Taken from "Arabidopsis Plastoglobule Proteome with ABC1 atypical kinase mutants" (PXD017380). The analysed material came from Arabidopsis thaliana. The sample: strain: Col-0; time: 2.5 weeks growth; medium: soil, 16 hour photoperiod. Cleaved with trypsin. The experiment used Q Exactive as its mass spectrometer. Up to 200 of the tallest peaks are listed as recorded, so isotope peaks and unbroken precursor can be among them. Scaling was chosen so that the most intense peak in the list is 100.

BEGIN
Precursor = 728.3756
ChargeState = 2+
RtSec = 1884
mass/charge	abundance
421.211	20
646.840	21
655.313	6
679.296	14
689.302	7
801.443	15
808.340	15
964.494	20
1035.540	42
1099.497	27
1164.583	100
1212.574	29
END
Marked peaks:
801.443,y(7)
964.494,y(8) +Y
1035.540,y(9) +A
1164.583,y(10) +E
646.840,y(11) 2+ +K
421.211,b(3) +YKE
655.313,b(5) +AY
1099.497,b(9)
1212.574,b(10) +I
Proposed sequence: YKEAYDSIEIPK
Match probability: 99%
Modified residues: none | Formula: C67H102N14O22 | Calculated mass: 1454.7293 Da | Error: +5.0 ppm | Cleavages seen: 7 of 11 | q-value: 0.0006